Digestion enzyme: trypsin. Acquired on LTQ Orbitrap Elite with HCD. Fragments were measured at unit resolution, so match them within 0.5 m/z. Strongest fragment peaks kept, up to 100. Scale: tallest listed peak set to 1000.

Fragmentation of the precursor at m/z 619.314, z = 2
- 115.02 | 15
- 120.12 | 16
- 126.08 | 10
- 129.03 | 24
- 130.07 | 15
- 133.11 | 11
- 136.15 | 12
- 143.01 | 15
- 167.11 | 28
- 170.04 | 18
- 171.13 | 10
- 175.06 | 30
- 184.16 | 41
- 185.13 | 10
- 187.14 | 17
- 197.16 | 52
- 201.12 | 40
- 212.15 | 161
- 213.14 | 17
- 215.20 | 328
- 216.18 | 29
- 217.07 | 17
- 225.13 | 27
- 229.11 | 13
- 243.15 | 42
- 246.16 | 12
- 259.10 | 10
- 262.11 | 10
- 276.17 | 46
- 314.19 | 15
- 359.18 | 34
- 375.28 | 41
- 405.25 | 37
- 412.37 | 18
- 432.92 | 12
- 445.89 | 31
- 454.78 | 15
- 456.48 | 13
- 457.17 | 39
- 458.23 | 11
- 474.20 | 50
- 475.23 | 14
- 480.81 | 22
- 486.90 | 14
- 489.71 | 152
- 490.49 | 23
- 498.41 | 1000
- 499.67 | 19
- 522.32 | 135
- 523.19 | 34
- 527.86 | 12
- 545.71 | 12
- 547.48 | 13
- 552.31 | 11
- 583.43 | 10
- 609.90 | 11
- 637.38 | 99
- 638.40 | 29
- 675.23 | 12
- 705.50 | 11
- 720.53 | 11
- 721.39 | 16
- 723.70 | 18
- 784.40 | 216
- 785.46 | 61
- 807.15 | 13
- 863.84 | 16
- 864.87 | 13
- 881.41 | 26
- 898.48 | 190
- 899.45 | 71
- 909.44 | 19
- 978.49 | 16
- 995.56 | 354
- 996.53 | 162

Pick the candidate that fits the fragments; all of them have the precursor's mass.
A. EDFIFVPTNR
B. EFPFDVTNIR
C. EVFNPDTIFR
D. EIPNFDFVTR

(D)
Match counts for b and y ions: 2 for A, 5 for B, 3 for C and 11 for D.

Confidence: high, 99%
Peak annotations: y1 = 175.06, a2 = 215.20, b2-H2O = 225.13, b2 = 243.15, y2 = 276.17, y3 = 375.28, y8-H2O²⁺ or y8-NH3²⁺ = 489.71, y8²⁺ = 498.41, y4 = 522.32, y4 M+1 = 523.19, y5 = 637.38, y5 M+1 = 638.40, y6 = 784.40, y6 M+1 = 785.46, y7-NH3 = 881.41, y7 = 898.48, y7 M+1 = 899.45, y8 = 995.56, y8 M+1 = 996.53